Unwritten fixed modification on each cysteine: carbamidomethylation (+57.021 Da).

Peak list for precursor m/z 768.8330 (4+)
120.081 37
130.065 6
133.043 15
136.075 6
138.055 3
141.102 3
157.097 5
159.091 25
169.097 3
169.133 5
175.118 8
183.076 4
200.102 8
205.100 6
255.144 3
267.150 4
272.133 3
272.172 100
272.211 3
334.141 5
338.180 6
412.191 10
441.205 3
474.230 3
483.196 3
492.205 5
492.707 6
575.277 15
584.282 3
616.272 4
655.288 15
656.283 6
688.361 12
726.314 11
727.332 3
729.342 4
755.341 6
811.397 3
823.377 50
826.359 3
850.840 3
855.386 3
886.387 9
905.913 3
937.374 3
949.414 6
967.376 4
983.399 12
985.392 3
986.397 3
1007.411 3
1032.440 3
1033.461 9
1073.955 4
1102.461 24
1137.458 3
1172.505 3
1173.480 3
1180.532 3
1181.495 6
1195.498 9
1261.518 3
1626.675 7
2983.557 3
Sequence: AQEGMVLYGWTDHSACSPVCPAGMEYR - 90%
Mods: only the fixed ones | Elemental formula: C131H194N36O42S4 | Theoretical neutral mass: 3071.3034 Da | Precursor mass error: -0.2 ppm | Cleavages seen: 8 of 26 | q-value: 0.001 | Protein: von Willebrand factor (VWF, P04275) | Position in protein: 276-302 | Termini: one end was not made by the enzyme | Stretches of unproven order: A1-Q2, E3-V6, L7-V19, G23-E25
Assigned peaks: 133.043 = immonium C(cam), 136.075 = immonium Y, 159.091 = immonium W, 175.118 = y1, 183.076 = b2-17, 200.102 = b2, 338.180 = y2, 412.191 = y7^2, 483.196 = y8-18^2, 492.205 = y8^2, 616.272 = b6, 655.288 = y5, 726.314 = y6, 823.377 = y7, 983.399 = y8

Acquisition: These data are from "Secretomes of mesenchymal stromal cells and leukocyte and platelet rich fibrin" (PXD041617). This one is from Homo sapiens. Recorded for this sample: material: L-PRF conditioned medium; extract: conditioned medium, 3 kDa ultrafiltration. Proteins were digested with trypsin. For these measurements the instrument was LTQ Orbitrap Elite and fragmentation was done by HCD.